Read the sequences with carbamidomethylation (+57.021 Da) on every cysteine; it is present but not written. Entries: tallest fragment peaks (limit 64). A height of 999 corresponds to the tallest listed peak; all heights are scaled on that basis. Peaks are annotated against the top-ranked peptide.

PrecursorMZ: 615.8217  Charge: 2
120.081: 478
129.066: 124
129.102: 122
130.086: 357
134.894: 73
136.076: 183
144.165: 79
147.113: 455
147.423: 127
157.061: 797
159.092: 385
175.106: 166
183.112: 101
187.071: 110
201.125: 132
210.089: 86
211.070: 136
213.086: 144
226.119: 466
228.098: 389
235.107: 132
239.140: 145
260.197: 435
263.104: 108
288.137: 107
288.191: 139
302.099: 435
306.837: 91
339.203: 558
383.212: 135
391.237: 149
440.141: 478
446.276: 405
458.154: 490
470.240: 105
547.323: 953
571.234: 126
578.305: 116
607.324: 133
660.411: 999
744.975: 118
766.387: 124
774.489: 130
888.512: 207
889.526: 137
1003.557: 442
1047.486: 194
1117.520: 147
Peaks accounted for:
y1 +K 147.11
y2 +L 260.20
y3 +W 446.28
y4 +T 547.32
y5 +I 660.41
y7 +DI 888.51
y8 +D 1003.56
b1 +[+27.9949]-Q 157.06
b2 +A 228.10
b4 +DD 458.15
b5 +I 571.23
y1-18 129.10
y1-17 130.09
b2-18 210.09
b2-17 211.07
b4-18 440.14
a1 129.07
int. AD 187.07
int. TW 288.14
int. ADD 302.10
immonium W 159.09
Top hit: [+27.9949]-QADDIITWLK 85%
Error: -0.3 ppm
Share of listed intensity explained: 64%
Bonds covered: 9 of 9
Observed mass: 1229.629 Da
Residues whose order the peaks leave open: none

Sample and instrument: The study covers Spodoptera frugiperda and Trichoplusia ni. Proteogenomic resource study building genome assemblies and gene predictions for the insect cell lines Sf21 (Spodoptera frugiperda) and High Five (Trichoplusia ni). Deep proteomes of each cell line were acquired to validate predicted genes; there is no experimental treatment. Sample details: strain: High Five; material: cells; extract: tryptic peptides, high pH reversed-phase prefractionated; method: MaxQuant Andromeda peak list, HCD FTMS. The protease used was trypsin. These are deconvoluted peaks, so an ion of higher charge, the precursor included, can appear at its 1+ m/z.